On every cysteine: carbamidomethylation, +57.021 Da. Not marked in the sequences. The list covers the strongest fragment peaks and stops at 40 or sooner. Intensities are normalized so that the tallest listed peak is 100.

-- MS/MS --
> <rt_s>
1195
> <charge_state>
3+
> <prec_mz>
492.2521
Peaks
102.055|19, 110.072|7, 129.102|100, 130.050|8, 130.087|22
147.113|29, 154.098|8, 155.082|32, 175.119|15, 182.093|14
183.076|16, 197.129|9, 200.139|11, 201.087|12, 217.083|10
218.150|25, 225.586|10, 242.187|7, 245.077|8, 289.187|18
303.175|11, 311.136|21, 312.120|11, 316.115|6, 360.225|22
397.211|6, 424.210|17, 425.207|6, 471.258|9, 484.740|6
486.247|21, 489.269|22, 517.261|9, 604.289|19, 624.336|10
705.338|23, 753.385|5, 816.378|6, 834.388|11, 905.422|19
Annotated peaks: 147.113 (y1 +K) | 218.150 (y2 +A) | 289.187 (y3 +A) | 360.225 (y4 +A) | 489.269 (y5 +E) | 604.289 (y6 +D) | 705.338 (y7 +T) | 834.388 (y8 +E) | 905.422 (y9 +A) | 517.261 (y10++ +K) | 129.102 (y1-H2O) | 130.087 (y1-NH3) | 200.139 (y2-H2O) | 471.258 (y5-H2O) | 816.378 (y8-H2O) | 182.093 (b2-H2O) | 183.076 (b2-NH3) | 311.136 (b3-H2O) | 312.120 (b3-NH3) | 425.207 (b4-NH3) | 624.336 (b6-NH3) | 753.385 (b7-NH3) | 484.740 (b9-H2O++) | 486.247 (precursor-H2O+++) | 201.087 (internal AE) | 217.083 (internal TD) | 242.187 (internal IK) | 245.077 (internal DE) | 316.115 (internal DEA) | 102.055 (imm. E)
Putative IDs:
1. QAEIKAETDEAAAK - 99%
Modifications: none
Calculated monoisotopic mass: 1473.7311 Da
Error: +2.3 ppm
Cleavages seen: 10 of 13
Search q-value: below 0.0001
Measured neutral mass: 1473.734 Da
Residues the ladder does not order: Q1-I4

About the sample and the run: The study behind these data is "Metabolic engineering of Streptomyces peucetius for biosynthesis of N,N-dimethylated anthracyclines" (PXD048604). The biological material was derived from Streptomyces peucetius subsp. caesius. Proteolysis: trypsin. Which instrument and fragmentation? Q Exactive HF and HCD.